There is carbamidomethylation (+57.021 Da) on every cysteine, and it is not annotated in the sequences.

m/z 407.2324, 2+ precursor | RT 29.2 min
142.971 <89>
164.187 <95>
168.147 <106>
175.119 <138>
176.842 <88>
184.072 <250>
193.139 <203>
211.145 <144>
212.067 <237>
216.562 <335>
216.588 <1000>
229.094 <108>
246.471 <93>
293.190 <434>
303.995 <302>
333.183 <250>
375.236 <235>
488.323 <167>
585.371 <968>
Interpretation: NNPLISR
ID confidence: firm, 98%
Close rivals: -
Chemical formula: C34H60N12O11 | Calculated monoisotopic mass: 812.4505 Da | Mass error: -0.3 ppm | Explained intensity: 46% | Cleavages seen: 4 of 6 | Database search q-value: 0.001 | Organism: Danio rerio | Precursor neutral mass: 812.450 Da | Residues whose order the peaks leave open: I5-S6
Annotation:
142.971 <89> "?"
164.187 <95> "?"
168.147 <106> "?"
175.119 <138> "y1"
176.842 <88> "?"
184.072 <250> "?"
193.139 <203> "?"
211.145 <144> "internal-PL"
212.067 <237> "b2-NH3"
216.562 <335> "?"
216.588 <1000> "?"
229.094 <108> "b2"
246.471 <93> "?"
293.190 <434> "y5++"
303.995 <302> "?"
333.183 <250> "?"
375.236 <235> "y3"
488.323 <167> "y4"
585.371 <968> "y5"

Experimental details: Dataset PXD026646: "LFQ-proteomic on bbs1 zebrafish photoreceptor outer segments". The sample material stems from Danio rerio. Experimental condition: material: photoreceptor outer segments (retina); genotype: wild type sibling; time: adult, 5 months; extract: sucrose gradient enriched outer segments. The protease here was trypsin. Instrument = Q Exactive HF; fragmentation = HCD.